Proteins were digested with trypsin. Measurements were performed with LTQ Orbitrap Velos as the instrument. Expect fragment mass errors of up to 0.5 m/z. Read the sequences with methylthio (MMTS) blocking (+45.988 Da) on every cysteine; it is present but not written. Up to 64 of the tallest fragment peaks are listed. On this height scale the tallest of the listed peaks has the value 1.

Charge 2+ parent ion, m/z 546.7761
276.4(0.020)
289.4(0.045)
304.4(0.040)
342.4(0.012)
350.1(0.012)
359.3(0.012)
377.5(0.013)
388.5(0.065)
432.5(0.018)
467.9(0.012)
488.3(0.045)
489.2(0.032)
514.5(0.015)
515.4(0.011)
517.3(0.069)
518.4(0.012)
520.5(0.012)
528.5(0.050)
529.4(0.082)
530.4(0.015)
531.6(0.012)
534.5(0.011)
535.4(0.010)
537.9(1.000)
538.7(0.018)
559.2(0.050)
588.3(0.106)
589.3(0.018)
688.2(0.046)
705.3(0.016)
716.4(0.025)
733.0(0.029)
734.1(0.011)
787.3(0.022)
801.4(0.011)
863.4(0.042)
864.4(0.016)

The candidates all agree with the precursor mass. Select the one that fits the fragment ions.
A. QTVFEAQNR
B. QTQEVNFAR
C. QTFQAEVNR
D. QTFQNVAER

Choice C (QTFQAEVNR).

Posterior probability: 99%
Annotation: 488.3 b(4)-17; 517.3 y(4); 518.4 y(4) M+1; 537.9 prec-18^2+; 559.2 b(5)-17; 588.3 y(5); 589.3 y(5) M+1; 688.2 b(6)-17; 716.4 y(6); 787.3 b(7)-17; 863.4 y(7); 864.4 y(7) M+1